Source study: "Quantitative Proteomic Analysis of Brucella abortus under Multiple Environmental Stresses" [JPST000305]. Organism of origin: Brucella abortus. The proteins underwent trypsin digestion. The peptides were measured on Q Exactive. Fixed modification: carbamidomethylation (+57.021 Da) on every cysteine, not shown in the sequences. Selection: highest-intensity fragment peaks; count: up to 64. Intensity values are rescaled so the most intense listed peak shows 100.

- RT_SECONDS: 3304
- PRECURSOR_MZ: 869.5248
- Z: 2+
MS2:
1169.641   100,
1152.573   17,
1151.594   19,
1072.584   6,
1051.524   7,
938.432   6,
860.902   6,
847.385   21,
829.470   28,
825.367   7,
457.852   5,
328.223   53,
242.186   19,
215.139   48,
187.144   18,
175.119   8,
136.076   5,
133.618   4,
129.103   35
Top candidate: TIILKPGSVPLETLEK, strong, 90%
Elemental formula: C80H140N18O24; Explained intensity: 74%; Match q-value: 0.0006; Protein match: Histidine ammonia-lyase (hutH, Q579E8); Organism: Brucella abortus
Peak annotations: 829.470 (y7) | 1072.584 (y10) | 1169.641 (y11) | 215.139 (b2) | 328.223 (b3) | 129.103 (y1-H2O) | 187.144 (a2) | 242.186 (internal-LK)